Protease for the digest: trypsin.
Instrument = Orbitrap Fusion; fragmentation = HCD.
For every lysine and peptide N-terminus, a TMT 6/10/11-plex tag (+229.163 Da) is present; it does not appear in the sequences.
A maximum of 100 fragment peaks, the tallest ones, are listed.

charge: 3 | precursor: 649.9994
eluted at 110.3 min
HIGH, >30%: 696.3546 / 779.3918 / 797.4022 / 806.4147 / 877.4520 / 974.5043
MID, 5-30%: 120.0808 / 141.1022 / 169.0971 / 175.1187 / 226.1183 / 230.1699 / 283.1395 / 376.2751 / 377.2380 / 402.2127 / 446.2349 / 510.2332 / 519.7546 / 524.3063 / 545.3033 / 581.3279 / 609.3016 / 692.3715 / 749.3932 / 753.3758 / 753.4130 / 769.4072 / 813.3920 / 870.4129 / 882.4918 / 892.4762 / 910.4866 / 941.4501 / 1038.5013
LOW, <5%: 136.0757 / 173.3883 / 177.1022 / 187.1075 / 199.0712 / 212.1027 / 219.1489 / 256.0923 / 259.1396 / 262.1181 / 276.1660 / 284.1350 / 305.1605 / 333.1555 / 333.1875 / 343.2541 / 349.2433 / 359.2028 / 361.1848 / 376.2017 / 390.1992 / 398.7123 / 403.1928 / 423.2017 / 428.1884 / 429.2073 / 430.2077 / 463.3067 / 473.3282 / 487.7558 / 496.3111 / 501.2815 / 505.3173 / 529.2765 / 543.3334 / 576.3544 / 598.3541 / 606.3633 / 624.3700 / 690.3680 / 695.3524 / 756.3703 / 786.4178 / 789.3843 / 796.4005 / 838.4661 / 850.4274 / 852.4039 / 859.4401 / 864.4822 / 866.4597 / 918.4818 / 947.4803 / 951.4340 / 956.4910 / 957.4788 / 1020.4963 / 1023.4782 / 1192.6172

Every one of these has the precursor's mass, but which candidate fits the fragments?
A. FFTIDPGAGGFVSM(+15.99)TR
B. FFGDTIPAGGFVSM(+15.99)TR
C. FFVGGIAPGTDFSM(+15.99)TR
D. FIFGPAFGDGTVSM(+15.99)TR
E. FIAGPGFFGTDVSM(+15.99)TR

B, i.e. FFGDTIPAGGFVSM(+15.99)TR.

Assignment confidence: very strong
Labelled peaks: 175.1187 y1 +R, 276.1660 y2 +T, 423.2017 y3 +M(+15.99), 212.1027 y3++, 510.2332 y4 +S, 609.3016 y5 +V, 756.3703 y6 +F, 813.3920 y7 +G, 870.4129 y8 +G, 941.4501 y9 +A, 1038.5013 y10 +P, 519.7546 y10++, 377.2380 b1 +F, 524.3063 b2 +F, 581.3279 b3 +G, 696.3546 b4 +D, 797.4022 b5 +T, 910.4866 b6 +I, 1192.6172 b10, 259.1396 y2-NH3, 359.2028 y3-CH4SO, 446.2349 y4-CH4SO, 545.3033 y5-CH4SO, 692.3715 y6-CH4SO, 749.3932 y7-CH4SO, 806.4147 y8-CH4SO, 852.4039 y8-H2O, 877.4520 y9-CH4SO, 974.5043 y10-CH4SO, 1020.4963 y10-H2O, 487.7558 y10-CH4SO++, 779.3918 b5-H2O, 892.4762 b6-H2O, 349.2433 a1, 496.3111 a2, 769.4072 a5, 882.4918 a6, 141.1022 int(PA-CO), 169.0971 int(PA), 187.1075 int(VS), 226.1183 int(PAG), 262.1181 int(GGF), 283.1395 int(PAGG), 333.1555 int(AGGF), 361.1848 int(GGFV), 430.2077 int(PAGGF), 529.2765 int(PAGGFV), 120.0808 imm. F, 230.1699 intact tag